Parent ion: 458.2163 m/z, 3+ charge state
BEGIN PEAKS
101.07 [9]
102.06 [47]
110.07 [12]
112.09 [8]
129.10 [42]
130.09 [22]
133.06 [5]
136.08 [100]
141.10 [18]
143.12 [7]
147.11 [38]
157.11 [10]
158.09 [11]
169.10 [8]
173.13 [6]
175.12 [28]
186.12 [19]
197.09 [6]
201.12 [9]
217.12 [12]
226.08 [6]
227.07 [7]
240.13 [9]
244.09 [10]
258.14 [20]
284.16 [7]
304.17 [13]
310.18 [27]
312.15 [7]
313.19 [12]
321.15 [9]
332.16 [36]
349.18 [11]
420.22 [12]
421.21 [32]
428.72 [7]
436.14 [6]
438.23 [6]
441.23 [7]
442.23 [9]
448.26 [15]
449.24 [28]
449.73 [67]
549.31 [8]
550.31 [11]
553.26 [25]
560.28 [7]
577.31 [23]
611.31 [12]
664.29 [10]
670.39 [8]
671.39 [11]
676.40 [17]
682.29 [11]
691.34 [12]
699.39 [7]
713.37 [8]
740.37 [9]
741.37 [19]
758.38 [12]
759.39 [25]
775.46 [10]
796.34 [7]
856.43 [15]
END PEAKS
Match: [Carbamidomethyl]-YKVENEDQYK
Probability correct: 0.40
Alternative assignments: YK[Carbamidomethyl]VENEDQYK, 0.35
Positional isomers that this scan does not fully resolve.
Observed mass: 1371.627 Da
Identified fragments (best match):
136.08 → imm. Y
102.06 → imm. E
129.10 → y(1)-18
147.11 → y(1)
332.16 → b(2)-17
421.21 → y(3)-17
310.18 → y(2)
553.26 → y(4)
577.31 → b(4)
130.09 → y(1)-17
448.26 → b(3)
691.34 → b(5)
349.18 → b(2)
682.29 → y(5)
664.29 → y(5)-18
101.07 → imm. Q
560.28 → b(4)-17
796.34 → y(6)
438.23 → y(3)

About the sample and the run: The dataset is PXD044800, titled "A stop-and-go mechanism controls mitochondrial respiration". Sample organism: Saccharomyces cerevisiae. Sample details: material: mitochondria. Protein digestion was performed with trypsin. Analysis was carried out on Orbitrap Exploris 480.